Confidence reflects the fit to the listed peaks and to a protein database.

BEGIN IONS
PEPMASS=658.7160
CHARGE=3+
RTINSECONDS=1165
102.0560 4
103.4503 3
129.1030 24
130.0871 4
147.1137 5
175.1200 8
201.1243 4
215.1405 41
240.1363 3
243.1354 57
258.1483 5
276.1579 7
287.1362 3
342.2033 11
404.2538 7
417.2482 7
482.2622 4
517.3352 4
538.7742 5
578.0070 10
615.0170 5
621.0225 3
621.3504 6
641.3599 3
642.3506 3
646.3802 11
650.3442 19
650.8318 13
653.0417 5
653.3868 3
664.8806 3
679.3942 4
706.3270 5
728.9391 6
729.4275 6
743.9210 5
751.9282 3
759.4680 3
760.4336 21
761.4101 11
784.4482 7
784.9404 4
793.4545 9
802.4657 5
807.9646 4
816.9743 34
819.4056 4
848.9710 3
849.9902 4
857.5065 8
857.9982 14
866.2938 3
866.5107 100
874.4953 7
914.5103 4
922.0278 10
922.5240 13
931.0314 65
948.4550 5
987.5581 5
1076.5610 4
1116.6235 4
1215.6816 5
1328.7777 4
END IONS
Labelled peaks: 866.5107 y14^2 | 931.0314 y15^2 | 243.1354 b2 | 215.1405 a2 | 816.9743 y13^2 | 129.1030 y1-H2O | 760.4336 y12^2 | 857.9982 y14-NH3^2 | 922.5240 y15-NH3^2 | 646.3802 y5 | 342.2033 b3 | 761.4101 y6 | 922.0278 y15-H2O^2 | 578.0070 y14^3 | 857.5065 y14-H2O^2 | 404.2538 y3 | 276.1579 y2 | 874.4953 y7 | 147.1137 y1 | 653.0417 prec-NH3^3 | 258.1483 y2-H2O | 807.9646 y13-H2O^2 | 1328.7777 b11 | 517.3352 y4 | 102.0560 imm E | 849.9902 b14^2 | 914.5103 b15^2 | 130.0871 y1-NH3 | 621.0225 y15^3 | 751.9282 y12-NH3^2 | 664.8806 b11^2
Candidate peptides:
1. IEVITRPYKLDEIKEK: secure
Modified residues: none; Monoisotopic mass: 1973.1197 Da; Source protein: Transcriptional regulator (C3Y92_04560, A0A4V0YQJ8); Position in protein: 4-19; Order taken from the database: T5-K9

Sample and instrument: For digestion, trypsin was used. Data were collected with HCD fragmentation on Orbitrap Exploris 480.